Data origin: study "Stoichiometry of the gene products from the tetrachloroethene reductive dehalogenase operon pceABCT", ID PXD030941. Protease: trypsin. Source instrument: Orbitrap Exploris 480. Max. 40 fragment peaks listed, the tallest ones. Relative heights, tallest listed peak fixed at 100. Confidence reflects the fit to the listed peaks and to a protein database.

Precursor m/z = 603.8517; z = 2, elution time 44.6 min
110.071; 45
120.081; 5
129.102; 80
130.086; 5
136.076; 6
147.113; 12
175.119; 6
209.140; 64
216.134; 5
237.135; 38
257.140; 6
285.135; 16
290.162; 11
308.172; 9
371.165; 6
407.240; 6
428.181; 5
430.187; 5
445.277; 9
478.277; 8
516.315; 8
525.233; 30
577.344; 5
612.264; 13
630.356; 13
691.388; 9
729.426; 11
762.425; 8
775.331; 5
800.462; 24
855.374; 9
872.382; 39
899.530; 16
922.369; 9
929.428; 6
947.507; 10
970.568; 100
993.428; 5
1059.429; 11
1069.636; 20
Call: HVAVAVNAGQIK
Estimated confidence: 0.99
Modifications: none; Theoretical neutral mass: 1205.6881 Da; Precursor mass error: +0.7 ppm; Share of listed intensity explained: 74%; Cleavages seen: 10 of 11; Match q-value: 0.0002; Precursor neutral mass: 1205.689 Da; Peptide ends: one end was not made by the enzyme; Residues the ladder does not order: G9-Q10
Fragment ions:
970.57 y10
129.10 y1-H2O
209.14 a2
110.07 immonium H
237.14 b2
800.46 y8
1069.64 y11
899.53 y9
630.36 y6
147.11 y1
729.43 y7
290.16 b3-H2O
947.51 b10
308.17 b3
691.39 b7
445.28 y4
516.32 y5
762.43 b8
478.28 b5
407.24 b4
371.17 int(NAGQ)
130.09 y1-NH3
577.34 b6